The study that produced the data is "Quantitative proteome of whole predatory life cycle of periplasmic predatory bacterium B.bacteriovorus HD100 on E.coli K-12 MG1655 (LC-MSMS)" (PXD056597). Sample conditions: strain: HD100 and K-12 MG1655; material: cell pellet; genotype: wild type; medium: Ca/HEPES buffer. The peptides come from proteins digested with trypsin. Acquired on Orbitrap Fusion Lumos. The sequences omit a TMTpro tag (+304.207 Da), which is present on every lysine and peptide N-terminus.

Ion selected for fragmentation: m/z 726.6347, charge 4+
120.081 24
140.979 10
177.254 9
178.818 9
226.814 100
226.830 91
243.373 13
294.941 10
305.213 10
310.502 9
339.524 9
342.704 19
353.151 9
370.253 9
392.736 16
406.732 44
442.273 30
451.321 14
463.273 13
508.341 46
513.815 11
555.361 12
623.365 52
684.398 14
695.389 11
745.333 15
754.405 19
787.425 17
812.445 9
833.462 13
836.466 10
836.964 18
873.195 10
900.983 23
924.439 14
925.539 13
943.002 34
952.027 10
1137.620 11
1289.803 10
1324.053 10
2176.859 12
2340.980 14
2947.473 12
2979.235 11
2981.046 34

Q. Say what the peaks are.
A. y3 623.37; y2 508.34; b4 2+ 406.73; b14-NH3 2+ 943.00; b1 442.27; immonium F 120.08; b13 2+ 900.98; b3 2+ 342.70; y4 754.41; b12 2+ iso1 836.96; y1 451.32; b3 684.40; b5 925.54; b5 2+ 463.27; b2 555.36; b7 1137.62; b12 2+ 836.47; intact tag 305.21; b4 812.45

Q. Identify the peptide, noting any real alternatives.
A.
#1 HLEQLPDLAHNVETFTMDGK | almost certain

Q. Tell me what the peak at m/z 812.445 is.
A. The peak at m/z 812.445 is b4: the first 4 residues (HLEQ), charge 1+.

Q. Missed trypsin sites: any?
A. No missed cleavages.